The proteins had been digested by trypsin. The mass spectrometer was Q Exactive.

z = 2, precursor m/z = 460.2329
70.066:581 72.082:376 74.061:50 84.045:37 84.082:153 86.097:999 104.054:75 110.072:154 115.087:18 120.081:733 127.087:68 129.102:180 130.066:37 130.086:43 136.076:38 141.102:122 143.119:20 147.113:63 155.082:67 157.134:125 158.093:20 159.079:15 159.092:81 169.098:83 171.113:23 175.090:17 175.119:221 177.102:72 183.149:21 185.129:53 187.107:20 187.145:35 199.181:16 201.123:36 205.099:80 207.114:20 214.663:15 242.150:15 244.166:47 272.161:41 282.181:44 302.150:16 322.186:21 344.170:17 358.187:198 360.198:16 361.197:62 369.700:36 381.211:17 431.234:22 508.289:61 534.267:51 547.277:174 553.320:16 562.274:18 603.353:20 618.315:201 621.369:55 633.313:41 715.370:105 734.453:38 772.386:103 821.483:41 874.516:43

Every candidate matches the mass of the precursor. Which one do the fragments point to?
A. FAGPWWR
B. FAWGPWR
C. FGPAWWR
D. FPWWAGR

C, that is, FGPAWWR. Series b and y, matched ions: 4 for A, 3 for B, 9 for C and 2 for D.

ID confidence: 99%
Annotation:
m/z 70.066: immonium P
m/z 120.081: immonium F
m/z 127.087: internal GP-CO
m/z 141.102: internal PA-CO
m/z 155.082: internal GP
m/z 158.093: y1-NH3
m/z 159.092: immonium W
m/z 169.098: internal PA
m/z 175.119: y1
m/z 177.102: a2
m/z 205.099: b2
m/z 302.150: b3
m/z 344.170: y2-NH3
m/z 358.187: y5++
m/z 361.197: y2
m/z 547.277: y3
m/z 618.315: y4
m/z 715.370: y5
m/z 772.386: y6